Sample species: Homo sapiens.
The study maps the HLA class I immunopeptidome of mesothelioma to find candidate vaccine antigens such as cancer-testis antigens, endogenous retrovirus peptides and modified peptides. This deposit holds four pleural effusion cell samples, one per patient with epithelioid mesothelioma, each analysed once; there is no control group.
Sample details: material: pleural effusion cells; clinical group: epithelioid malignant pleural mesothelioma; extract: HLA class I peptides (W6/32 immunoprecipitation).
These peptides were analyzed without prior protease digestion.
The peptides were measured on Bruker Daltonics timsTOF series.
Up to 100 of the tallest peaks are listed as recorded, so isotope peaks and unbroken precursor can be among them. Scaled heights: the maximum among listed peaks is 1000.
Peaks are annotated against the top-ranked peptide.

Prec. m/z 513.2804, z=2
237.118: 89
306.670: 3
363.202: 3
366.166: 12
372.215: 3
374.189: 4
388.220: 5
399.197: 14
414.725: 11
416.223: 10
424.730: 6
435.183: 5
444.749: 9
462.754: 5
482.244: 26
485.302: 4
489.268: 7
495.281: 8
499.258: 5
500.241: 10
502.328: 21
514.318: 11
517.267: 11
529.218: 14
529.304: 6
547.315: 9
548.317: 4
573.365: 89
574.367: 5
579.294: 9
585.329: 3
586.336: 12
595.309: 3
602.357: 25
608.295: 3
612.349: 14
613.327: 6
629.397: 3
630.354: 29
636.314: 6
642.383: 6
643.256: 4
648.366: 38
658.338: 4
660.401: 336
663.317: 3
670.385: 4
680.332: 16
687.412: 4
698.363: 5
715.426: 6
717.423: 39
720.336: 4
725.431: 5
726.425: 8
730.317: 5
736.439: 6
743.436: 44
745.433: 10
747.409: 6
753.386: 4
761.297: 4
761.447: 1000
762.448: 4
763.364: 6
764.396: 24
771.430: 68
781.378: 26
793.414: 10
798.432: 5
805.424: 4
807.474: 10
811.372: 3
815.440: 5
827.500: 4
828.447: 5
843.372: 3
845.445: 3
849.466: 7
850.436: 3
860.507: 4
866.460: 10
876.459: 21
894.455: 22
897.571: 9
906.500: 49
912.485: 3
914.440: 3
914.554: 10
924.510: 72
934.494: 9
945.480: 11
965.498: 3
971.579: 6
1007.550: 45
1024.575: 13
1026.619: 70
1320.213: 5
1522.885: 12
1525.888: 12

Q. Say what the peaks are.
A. 502.328 (y4), 573.365 (y5), 660.401 (y6), 761.447 (y7), 924.510 (y8), 462.754 (y8²⁺), 366.166 (b3), 680.332 (b6), 781.378 (b7), 894.455 (b8), 485.302 (y4-NH3), 642.383 (y6-H2O), 743.436 (y7-H2O), 906.500 (y8-H2O), 435.183 (b4-H2O), 763.364 (b7-H2O), 876.459 (b8-H2O), 237.118 (a2), 753.386 (a7), 866.460 (a8), 416.223 (internal-TSAR), 574.367 (y5 isotope), 762.448 (y7 isotope)

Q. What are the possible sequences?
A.
* TYTSARTLL [0.99]

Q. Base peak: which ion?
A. The annotation at m/z 761.447 is y7, which stands for the last 7 residues (TSARTLL), charge 1+.

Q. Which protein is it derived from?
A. DNA replication licensing factor MCM7 (MCM7, P33993), residues 599 to 607.

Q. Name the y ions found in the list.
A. y4, y5, y6, y7 and y8.